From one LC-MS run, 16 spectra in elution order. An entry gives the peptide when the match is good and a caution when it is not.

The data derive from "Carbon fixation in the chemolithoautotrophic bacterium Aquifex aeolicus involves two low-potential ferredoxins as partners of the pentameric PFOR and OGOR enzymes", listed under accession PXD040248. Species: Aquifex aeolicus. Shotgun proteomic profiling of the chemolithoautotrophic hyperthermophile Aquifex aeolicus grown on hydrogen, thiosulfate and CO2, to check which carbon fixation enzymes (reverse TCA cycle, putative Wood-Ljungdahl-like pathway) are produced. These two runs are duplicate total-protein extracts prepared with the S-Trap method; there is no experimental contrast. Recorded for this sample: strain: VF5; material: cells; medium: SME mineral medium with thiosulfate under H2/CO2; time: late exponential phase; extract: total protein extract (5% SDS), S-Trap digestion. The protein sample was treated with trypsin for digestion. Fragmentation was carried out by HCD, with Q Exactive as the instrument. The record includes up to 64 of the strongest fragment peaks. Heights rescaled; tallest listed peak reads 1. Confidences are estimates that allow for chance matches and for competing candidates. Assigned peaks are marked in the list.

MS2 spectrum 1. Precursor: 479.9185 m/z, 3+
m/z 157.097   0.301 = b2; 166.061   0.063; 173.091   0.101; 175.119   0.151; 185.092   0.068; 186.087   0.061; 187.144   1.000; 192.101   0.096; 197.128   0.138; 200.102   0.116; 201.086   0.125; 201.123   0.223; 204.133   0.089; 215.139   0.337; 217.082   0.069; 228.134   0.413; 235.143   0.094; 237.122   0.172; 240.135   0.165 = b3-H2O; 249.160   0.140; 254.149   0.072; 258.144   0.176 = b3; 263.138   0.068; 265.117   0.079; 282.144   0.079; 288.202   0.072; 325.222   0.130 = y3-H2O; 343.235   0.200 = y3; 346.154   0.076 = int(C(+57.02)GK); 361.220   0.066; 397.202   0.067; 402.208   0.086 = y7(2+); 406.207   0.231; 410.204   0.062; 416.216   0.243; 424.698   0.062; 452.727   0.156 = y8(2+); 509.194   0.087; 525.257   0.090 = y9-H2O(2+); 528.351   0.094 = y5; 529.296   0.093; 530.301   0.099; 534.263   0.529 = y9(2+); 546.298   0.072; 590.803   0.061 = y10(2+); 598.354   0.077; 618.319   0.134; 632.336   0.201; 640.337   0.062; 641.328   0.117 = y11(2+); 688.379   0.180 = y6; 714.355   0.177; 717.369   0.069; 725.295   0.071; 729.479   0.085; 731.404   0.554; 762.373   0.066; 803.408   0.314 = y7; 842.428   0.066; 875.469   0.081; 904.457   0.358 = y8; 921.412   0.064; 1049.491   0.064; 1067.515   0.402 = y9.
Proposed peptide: GVTIYTDC(+57.02)GKPVK
Assignment confidence: confident
Close rivals: none
Mods: carbamidomethylation on C8
Error: +0.2 ppm
Neutral mass: 1436.734 Da

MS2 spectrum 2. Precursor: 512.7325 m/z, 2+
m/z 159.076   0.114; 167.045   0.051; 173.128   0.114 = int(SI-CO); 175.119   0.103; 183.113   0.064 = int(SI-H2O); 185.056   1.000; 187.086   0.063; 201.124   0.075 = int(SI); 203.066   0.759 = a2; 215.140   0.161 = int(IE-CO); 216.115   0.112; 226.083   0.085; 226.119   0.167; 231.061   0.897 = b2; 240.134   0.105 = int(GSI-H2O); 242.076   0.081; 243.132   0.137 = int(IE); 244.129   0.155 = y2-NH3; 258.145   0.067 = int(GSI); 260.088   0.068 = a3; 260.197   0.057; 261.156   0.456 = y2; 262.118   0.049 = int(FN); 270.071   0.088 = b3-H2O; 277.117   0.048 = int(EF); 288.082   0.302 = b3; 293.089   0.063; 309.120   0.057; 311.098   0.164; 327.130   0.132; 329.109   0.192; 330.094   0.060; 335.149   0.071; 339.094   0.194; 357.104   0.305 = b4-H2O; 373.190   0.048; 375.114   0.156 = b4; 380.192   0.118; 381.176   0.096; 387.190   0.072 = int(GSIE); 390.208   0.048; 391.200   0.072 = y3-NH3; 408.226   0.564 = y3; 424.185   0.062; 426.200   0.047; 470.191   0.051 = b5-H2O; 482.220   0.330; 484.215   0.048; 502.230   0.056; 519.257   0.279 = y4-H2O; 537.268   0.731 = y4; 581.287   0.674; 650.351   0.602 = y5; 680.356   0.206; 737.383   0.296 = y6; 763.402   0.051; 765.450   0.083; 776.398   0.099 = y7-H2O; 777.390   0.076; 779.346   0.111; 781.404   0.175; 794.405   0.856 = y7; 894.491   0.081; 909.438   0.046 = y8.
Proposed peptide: DDGSIEFNK
Assignment confidence: confident
Close rivals: none
Mods: none
Error: -0.4 ppm
Neutral mass: 1023.450 Da
Looks chimeric with: ENTVVFC(+57.02)R/2 at m/z 512.75, with y1 175.119, y2 335.149, y3 482.220, y4 581.287, y5 680.356, y6 781.404

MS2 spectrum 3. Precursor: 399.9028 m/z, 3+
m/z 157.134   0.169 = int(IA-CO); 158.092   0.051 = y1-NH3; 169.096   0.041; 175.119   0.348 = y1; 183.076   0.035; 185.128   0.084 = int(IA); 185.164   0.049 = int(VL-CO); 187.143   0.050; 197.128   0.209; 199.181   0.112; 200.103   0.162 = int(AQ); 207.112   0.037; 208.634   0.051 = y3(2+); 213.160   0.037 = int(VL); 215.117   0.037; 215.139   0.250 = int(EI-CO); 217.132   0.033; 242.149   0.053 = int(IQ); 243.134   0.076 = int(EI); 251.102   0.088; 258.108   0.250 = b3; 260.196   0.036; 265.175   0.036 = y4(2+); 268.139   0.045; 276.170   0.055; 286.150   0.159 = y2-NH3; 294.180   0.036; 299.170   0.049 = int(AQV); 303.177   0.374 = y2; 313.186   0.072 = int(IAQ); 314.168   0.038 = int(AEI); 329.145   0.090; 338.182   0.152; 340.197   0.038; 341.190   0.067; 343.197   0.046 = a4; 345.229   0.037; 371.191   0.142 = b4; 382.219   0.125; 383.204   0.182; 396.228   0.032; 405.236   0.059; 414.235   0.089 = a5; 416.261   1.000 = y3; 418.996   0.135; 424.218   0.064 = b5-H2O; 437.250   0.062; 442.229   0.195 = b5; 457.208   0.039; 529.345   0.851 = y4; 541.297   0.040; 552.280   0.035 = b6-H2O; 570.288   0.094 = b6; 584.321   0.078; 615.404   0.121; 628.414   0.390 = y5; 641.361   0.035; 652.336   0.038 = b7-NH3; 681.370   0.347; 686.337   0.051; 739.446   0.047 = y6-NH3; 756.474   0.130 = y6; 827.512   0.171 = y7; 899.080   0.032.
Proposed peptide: GAEIAQVLIQR
Assignment confidence: confident
Close rivals: none
Mods: none
Error: -1.0 ppm
Neutral mass: 1196.687 Da

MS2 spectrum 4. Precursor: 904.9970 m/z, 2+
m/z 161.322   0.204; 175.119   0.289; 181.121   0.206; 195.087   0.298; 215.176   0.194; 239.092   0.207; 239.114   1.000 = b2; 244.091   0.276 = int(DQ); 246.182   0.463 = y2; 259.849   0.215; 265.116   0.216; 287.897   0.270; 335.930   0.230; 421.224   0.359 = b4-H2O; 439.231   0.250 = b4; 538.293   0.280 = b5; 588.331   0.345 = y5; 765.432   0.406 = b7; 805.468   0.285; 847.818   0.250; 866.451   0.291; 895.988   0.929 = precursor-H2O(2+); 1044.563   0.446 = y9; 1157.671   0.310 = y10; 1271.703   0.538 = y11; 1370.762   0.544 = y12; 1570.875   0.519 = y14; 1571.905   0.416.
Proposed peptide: HTSIVNITQQVDQVVK
Assignment confidence: fairly confident
Close rivals: none
Mods: none
Error: +0.1 ppm
Neutral mass: 1807.979 Da

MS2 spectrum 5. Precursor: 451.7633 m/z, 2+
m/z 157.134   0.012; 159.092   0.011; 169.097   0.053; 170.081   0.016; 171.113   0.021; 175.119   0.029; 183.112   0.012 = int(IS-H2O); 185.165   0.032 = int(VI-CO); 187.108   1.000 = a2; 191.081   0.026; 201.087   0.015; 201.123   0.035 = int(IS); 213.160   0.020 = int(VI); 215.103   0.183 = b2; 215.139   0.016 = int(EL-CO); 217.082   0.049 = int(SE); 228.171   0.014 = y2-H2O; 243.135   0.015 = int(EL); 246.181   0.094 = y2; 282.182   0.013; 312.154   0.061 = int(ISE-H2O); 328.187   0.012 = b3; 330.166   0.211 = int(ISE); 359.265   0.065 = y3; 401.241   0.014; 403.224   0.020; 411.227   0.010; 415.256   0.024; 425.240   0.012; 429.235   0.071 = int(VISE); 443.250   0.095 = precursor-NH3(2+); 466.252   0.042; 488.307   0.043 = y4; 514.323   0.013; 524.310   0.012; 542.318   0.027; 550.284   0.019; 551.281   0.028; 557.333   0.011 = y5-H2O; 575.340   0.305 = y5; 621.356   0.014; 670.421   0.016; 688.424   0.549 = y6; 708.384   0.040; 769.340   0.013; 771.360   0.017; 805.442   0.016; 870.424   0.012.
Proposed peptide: DVISELVK
Assignment confidence: confident
Close rivals: none
Mods: none
Error: -0.0 ppm
Neutral mass: 901.512 Da

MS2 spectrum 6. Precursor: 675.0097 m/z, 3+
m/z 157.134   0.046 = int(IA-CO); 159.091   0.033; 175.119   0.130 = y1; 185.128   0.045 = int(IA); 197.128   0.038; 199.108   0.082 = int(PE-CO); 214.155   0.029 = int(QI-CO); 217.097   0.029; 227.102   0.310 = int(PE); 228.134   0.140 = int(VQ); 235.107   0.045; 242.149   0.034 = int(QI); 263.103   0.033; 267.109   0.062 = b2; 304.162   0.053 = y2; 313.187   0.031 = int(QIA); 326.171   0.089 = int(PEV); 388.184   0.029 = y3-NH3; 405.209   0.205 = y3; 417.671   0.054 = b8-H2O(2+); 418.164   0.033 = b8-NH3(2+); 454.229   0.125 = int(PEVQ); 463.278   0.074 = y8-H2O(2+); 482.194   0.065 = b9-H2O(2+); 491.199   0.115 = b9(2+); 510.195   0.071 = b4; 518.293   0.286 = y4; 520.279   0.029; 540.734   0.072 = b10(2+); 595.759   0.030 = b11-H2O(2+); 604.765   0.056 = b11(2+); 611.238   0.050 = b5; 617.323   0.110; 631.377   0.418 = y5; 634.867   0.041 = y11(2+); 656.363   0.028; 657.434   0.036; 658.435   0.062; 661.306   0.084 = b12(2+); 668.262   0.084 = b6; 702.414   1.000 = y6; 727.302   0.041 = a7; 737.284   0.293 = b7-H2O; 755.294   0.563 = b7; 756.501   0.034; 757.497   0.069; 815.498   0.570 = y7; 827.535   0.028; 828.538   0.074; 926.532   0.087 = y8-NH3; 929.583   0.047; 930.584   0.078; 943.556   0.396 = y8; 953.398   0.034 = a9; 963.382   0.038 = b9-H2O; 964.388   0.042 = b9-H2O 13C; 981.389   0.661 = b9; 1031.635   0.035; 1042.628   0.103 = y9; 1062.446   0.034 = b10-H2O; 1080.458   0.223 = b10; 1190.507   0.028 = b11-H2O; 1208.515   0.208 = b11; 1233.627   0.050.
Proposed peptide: HEQDTGSPEVQIAILTER
Assignment confidence: confident
Close rivals: none
Mods: none
Error: +2.7 ppm
Neutral mass: 2022.007 Da

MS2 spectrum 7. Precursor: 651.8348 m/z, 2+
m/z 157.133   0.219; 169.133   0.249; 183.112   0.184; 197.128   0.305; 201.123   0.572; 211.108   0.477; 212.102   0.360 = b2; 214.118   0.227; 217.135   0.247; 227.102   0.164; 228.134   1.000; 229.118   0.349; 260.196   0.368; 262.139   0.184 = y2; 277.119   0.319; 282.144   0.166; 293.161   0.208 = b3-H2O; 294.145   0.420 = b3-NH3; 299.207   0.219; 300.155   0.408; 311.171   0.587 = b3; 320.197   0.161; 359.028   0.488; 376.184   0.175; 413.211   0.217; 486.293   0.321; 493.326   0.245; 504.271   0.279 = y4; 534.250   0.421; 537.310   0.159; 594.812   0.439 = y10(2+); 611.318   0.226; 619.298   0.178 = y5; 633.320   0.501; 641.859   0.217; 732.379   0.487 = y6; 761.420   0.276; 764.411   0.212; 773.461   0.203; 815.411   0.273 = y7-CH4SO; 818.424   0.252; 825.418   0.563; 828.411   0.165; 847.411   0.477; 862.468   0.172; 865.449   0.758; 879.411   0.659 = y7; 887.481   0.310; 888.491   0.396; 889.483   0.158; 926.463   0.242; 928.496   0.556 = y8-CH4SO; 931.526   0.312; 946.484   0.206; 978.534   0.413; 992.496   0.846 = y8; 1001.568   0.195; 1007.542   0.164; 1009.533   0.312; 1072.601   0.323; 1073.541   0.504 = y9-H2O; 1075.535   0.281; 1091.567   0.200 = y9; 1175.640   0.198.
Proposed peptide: NPVIM(+15.99)LDEIDK
Assignment confidence: confident
Close rivals: none
Mods: oxidation on M5
Error: +1.0 ppm
Neutral mass: 1301.655 Da

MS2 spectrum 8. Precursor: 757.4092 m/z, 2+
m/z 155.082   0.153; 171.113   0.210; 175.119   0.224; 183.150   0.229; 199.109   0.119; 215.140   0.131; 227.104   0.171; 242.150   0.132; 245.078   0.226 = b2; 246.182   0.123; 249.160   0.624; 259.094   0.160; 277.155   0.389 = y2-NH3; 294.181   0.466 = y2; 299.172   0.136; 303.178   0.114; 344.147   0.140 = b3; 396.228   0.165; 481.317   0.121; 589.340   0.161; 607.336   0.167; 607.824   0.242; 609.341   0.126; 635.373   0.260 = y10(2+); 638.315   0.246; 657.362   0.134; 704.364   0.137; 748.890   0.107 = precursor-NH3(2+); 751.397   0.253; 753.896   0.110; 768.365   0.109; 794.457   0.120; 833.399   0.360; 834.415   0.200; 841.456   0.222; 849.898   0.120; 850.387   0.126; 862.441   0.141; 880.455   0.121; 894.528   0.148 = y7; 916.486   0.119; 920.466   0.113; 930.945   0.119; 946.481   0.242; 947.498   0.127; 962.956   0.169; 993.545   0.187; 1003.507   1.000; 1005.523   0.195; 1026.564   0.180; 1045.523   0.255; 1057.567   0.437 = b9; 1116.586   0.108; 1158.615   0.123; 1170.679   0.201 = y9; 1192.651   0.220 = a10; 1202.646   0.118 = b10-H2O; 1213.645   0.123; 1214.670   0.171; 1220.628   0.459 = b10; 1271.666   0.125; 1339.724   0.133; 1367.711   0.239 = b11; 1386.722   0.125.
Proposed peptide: EDVYIRPIAYFK
Assignment confidence: confident
Close rivals: none
Mods: none
Error: +4.1 ppm
Neutral mass: 1512.804 Da

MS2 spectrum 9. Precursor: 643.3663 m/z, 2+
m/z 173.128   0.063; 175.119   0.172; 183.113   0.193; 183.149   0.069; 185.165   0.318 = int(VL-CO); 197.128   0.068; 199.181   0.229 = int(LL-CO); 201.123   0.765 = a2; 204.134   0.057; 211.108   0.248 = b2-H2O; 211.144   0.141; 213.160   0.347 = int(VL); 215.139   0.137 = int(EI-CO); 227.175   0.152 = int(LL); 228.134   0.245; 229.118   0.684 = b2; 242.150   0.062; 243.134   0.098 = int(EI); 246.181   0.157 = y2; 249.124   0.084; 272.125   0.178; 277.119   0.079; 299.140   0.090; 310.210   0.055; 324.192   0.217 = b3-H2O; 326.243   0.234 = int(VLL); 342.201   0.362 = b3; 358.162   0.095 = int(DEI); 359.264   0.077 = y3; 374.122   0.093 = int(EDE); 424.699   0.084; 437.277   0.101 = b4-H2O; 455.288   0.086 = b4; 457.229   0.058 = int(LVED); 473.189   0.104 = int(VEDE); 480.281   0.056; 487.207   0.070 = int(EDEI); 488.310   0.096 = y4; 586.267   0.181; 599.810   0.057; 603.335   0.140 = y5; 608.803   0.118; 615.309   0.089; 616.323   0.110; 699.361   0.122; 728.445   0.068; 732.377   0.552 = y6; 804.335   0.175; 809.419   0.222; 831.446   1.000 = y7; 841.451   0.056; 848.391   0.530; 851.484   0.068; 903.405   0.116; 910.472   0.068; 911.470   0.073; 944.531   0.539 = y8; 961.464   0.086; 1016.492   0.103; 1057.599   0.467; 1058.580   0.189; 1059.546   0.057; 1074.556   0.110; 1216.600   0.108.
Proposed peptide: EVLLVEDEIVK
Assignment confidence: confident
Close rivals: none
Mods: none
Error: +0.3 ppm
Neutral mass: 1284.718 Da

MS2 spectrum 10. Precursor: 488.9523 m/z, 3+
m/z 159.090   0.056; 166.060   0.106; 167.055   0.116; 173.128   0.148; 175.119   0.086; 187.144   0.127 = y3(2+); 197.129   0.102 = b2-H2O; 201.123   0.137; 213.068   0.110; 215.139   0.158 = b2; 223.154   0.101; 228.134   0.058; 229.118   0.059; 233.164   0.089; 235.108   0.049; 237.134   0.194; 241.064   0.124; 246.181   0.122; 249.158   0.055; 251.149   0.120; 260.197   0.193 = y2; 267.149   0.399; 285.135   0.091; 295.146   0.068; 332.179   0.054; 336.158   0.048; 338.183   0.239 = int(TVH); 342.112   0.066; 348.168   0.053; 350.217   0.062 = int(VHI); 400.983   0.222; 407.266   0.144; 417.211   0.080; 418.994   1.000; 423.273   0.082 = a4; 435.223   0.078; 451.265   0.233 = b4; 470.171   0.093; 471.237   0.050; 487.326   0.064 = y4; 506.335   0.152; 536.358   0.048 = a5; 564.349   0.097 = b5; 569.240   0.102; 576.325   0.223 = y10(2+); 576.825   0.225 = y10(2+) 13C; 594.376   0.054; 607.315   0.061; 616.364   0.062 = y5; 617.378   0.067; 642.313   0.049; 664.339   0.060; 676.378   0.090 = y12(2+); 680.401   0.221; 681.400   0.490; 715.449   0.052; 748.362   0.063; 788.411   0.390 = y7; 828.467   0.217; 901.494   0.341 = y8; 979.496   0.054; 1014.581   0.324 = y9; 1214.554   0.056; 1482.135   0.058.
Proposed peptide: LTVHILGDENLLK
Assignment confidence: confident
Close rivals: none
Mods: none
Error: +0.2 ppm
Neutral mass: 1463.835 Da

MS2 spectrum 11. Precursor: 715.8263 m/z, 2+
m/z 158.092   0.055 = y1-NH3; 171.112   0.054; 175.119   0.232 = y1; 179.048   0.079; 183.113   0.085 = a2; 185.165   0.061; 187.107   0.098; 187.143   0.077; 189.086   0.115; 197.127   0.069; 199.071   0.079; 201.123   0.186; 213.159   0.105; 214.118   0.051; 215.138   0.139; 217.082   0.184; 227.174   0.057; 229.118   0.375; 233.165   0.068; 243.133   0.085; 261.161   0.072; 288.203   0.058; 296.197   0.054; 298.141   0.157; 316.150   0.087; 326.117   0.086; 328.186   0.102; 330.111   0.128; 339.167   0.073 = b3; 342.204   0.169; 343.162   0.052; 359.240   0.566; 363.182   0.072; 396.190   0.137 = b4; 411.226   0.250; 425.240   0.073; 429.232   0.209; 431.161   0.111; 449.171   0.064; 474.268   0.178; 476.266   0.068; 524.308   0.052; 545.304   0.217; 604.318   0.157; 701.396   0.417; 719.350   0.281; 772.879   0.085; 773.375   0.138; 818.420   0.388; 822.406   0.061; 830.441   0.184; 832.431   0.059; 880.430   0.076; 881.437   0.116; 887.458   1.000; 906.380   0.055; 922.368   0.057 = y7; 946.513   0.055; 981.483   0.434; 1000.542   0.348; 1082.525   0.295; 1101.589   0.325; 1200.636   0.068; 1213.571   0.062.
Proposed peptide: (-17.03)-QVQGLENPM(+15.99)EMR
Assignment confidence: tentative
Close rivals: (-17.03)-QVQGLENPMEM(+15.99)R - doubtful
Same sequence; the site is what is uncertain.
Neutral mass: 1429.638 Da

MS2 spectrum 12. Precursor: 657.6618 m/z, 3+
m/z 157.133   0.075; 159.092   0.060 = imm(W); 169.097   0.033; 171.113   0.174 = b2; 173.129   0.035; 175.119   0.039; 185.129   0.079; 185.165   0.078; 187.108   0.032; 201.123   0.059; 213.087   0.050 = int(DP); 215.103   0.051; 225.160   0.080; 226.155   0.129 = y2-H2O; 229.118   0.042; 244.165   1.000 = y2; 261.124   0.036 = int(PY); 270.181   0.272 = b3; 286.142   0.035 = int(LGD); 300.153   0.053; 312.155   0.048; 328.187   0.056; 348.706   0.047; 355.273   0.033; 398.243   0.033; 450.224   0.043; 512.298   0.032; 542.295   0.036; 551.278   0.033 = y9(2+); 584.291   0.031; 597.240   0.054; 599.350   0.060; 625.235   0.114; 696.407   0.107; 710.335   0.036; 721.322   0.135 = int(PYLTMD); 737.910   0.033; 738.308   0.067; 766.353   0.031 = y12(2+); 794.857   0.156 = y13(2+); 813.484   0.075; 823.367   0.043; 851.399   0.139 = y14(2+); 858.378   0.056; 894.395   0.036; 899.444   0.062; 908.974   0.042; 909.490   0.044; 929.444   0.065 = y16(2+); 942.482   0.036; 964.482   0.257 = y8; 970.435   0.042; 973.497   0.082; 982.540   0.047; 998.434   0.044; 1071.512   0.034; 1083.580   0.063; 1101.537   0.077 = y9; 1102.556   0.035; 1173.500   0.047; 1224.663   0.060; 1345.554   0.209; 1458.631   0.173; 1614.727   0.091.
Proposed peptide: LGVLGDWEHPYLTMDPK
Assignment confidence: confident
Close rivals: none
Mods: none
Error: +1.4 ppm
Neutral mass: 1969.964 Da
Looks chimeric with: VDLALAVEADGVHIGKDDLPPEVVR/4 at m/z 657.61, with y1 175.119, b2 215.103, b3 328.187, y5 599.350, y6 696.407, y11 1224.663

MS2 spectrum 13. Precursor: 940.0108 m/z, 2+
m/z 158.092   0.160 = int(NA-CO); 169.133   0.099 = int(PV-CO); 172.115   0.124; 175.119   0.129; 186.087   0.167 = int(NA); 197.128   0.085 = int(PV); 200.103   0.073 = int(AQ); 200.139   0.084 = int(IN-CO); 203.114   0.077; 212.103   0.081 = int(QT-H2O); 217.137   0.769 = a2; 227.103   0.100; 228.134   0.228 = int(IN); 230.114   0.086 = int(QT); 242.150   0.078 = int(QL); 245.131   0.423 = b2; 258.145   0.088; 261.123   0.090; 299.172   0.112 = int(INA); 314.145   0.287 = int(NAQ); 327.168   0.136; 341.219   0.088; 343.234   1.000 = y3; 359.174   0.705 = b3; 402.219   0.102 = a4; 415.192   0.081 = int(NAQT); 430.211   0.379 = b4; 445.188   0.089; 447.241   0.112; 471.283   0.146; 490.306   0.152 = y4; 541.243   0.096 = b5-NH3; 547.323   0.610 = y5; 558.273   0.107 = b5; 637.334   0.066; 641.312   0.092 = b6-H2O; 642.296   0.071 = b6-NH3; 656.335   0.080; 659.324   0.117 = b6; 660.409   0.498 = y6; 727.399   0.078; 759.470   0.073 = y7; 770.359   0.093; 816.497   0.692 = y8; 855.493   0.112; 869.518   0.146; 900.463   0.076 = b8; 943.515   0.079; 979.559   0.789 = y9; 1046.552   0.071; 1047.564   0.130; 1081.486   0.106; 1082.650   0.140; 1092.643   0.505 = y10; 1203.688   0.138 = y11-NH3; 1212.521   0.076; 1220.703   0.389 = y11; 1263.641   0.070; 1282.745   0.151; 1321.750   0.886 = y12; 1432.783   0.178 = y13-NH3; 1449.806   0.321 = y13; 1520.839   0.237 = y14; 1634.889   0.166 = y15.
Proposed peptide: MINAQTQLYGVIGFPVK
Assignment confidence: confident
Close rivals: none
Mods: none
Error: -0.2 ppm
Neutral mass: 1878.007 Da

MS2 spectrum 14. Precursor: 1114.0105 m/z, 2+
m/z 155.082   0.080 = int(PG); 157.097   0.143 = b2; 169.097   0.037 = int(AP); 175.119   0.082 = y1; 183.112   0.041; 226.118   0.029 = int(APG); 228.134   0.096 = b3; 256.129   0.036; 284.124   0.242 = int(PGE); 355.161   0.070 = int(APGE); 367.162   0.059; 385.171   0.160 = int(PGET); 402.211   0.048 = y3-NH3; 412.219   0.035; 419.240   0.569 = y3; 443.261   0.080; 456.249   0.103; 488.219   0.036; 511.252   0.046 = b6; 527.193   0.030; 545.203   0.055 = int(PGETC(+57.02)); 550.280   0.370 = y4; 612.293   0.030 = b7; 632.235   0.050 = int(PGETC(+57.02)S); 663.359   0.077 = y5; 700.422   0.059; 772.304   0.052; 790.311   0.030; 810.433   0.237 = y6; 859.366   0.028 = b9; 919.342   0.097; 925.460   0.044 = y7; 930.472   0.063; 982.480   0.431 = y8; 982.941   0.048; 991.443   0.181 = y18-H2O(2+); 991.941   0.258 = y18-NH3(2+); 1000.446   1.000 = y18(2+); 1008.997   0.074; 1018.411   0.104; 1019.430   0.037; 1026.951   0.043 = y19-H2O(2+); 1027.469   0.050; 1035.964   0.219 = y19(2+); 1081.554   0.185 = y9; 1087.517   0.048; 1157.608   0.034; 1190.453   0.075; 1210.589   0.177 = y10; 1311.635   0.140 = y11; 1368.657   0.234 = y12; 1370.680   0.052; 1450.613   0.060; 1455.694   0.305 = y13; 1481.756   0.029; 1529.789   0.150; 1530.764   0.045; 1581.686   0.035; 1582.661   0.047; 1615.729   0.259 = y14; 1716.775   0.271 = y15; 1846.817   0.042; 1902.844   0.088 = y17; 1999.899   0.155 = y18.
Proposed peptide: GVAPGETC(+57.02)SGTEVGDFIMPFR
Assignment confidence: confident
Close rivals: none
Mods: carbamidomethylation on C8
Error: -0.9 ppm
Neutral mass: 2226.006 Da

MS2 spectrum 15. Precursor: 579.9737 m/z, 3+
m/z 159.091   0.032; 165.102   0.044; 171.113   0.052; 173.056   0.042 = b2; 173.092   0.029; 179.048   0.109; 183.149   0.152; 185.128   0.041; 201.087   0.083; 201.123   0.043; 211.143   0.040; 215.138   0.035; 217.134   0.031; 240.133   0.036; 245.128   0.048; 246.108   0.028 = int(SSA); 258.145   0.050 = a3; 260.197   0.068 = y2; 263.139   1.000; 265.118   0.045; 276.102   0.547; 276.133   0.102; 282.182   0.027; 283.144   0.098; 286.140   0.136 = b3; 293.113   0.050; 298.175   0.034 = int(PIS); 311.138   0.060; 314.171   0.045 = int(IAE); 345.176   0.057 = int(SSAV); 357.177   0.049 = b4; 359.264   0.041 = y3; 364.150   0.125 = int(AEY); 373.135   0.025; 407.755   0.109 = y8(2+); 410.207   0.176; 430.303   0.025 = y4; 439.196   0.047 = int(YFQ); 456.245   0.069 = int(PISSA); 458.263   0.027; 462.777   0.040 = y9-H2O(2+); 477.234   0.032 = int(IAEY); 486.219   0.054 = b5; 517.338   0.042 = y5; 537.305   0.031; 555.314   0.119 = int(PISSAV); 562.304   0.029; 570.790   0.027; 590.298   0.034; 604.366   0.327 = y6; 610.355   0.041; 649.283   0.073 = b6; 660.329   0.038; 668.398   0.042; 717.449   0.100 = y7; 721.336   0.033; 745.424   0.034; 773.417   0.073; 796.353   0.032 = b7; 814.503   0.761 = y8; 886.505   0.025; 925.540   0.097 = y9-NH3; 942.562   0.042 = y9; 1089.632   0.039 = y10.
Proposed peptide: GDIAEYFQPISSAVLK
Assignment confidence: confident
Close rivals: none
Mods: none
Error: +0.4 ppm
Neutral mass: 1736.899 Da

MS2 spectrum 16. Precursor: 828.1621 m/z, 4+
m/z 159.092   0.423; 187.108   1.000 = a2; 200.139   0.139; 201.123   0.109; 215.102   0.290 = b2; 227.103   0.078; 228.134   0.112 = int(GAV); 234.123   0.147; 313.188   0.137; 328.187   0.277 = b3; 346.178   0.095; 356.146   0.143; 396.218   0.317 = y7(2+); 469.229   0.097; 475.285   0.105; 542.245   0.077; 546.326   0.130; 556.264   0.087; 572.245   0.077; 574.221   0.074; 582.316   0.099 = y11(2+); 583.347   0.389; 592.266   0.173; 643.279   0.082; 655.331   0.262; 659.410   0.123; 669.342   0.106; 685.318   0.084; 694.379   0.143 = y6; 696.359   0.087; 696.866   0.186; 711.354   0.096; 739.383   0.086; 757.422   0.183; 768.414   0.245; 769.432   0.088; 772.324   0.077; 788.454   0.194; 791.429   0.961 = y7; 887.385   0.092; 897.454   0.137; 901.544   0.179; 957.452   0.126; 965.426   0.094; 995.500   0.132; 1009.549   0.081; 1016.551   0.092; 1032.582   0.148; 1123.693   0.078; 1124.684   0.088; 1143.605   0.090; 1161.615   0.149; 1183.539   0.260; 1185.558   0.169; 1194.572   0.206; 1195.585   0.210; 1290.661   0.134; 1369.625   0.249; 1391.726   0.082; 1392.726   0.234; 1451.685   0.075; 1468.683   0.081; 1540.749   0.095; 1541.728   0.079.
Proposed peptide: DVLIGAVMEHIEEAGVHSGDSATSIPPYSLSK
Assignment confidence: tentative
Close rivals: none
Neutral mass: 3308.619 Da